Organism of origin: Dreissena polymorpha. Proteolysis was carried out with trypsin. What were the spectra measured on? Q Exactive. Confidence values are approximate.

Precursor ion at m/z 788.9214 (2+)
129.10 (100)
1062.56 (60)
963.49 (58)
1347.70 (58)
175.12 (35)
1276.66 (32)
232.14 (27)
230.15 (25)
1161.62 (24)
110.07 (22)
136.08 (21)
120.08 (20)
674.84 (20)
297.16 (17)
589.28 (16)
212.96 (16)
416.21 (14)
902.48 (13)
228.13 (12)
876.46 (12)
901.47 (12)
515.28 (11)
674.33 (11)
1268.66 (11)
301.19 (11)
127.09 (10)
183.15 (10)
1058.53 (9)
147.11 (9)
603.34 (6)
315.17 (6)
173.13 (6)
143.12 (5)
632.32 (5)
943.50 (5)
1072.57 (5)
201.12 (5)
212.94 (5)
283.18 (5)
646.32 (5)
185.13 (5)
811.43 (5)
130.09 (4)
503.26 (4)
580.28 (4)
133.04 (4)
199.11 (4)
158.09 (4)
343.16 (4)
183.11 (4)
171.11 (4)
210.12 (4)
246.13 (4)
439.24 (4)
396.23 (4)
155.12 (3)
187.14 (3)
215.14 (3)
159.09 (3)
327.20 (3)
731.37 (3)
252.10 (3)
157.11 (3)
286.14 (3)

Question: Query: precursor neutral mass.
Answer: First m/z − 1.00728, then × 2: 1575.828 Da.

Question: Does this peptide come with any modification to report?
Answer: Yes, record carbamidomethylation on C8.

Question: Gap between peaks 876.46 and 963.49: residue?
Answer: The gap comes to 87.03. The residue that fits is serine (S), residue mass 87.03.

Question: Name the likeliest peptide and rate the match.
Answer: TKADVVSC(+57.02)LSEIVR (99%)

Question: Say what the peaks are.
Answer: 175.12 -> y1 | 603.34 -> y5 | 876.46 -> y7 | 963.49 -> y8 | 1062.56 -> y9 | 1161.62 -> y10 | 1276.66 -> y11 | 1347.70 -> y12 | 230.15 -> b2 | 301.19 -> b3 | 416.21 -> b4 | 515.28 -> b5 | 157.11 -> y1-H2O | 158.09 -> y1-NH3 | 283.18 -> b3-H2O | 173.13 -> int. LS-CO | 183.11 -> int. LS-H2O | 201.12 -> int. LS | 286.14 -> int. ADV | 315.17 -> int. KAD | 133.04 -> imm(C(cam))

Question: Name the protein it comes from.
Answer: Golgi apparatus protein 1 (DPMN_176570, A0A9D4EBJ9), residues 801 to 814; it is shared, with other genes numbering 1.

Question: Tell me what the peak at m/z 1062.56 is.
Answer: The annotation at m/z 1062.56 is y9, which stands for the last 9 residues (VSCLSEIVR), charge 1+.

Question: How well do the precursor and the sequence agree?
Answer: Compared with the calculated m/z (788.9218), the error amounts to -0.5 ppm.